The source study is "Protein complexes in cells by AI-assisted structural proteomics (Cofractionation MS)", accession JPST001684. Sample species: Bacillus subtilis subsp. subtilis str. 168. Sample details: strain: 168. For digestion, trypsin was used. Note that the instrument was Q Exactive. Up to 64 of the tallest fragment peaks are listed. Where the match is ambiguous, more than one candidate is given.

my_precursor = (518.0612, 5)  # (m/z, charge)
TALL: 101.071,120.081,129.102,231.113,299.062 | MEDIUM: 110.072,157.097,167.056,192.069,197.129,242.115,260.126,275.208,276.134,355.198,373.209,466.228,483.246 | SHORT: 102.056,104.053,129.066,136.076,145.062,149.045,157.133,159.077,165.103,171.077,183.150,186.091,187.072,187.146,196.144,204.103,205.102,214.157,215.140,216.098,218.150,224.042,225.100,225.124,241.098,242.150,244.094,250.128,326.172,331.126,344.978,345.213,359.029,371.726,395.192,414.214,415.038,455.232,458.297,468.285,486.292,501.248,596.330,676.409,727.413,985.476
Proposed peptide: IYHSLIQSGADAITMGNHTWDKK (confidence 60%)
Identified fragments:
m/z 101.071: immonium Q
m/z 129.102: y(1)-H2O
m/z 110.072: immonium H
m/z 275.208: y(2)
m/z 373.209: y(3)-NH3
m/z 727.413: b(6)
m/z 136.076: immonium Y
m/z 501.248: b(4)
m/z 985.476: y(8)
m/z 414.214: b(3)
m/z 104.053: immonium M